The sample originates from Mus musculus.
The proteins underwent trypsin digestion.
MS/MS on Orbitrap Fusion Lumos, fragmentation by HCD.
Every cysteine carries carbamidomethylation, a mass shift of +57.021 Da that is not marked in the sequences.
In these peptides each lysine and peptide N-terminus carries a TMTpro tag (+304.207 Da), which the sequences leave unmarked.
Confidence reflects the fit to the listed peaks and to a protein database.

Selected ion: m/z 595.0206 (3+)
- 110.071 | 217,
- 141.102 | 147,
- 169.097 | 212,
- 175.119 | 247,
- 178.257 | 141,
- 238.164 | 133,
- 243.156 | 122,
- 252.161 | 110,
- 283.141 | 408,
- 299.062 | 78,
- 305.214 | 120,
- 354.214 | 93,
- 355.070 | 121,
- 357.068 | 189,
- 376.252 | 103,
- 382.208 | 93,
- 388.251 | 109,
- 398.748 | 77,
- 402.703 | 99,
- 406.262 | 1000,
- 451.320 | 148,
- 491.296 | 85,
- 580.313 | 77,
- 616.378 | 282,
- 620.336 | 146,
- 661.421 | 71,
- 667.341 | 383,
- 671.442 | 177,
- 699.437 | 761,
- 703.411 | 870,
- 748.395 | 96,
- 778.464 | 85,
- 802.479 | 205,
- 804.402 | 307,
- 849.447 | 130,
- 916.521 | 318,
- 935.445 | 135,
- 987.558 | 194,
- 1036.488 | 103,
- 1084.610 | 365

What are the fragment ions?
int(PA-CO) 141.102 | int(PA) 169.097 | y1 175.119 | int(PAN) 283.141 | tag ion 305.214 | int(VPAN) 382.208 | b1 406.262 | y6 616.378 | a4 671.442 | b4 699.437 | y7 703.411 | y8 802.479 | y9 916.521 | y10 987.558 | y11 1084.610

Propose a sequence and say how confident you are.
TPPVPANVSGATVLR
Probability correct: 0.99
Further peaks fit a co-eluting peptide: WEQTMHSIYER [z=3] - y4 580.313 | b2 620.336 | y5 667.341 | b3 748.395 | y6 804.402 | b4 849.447 | y7 935.445 | y8 1036.488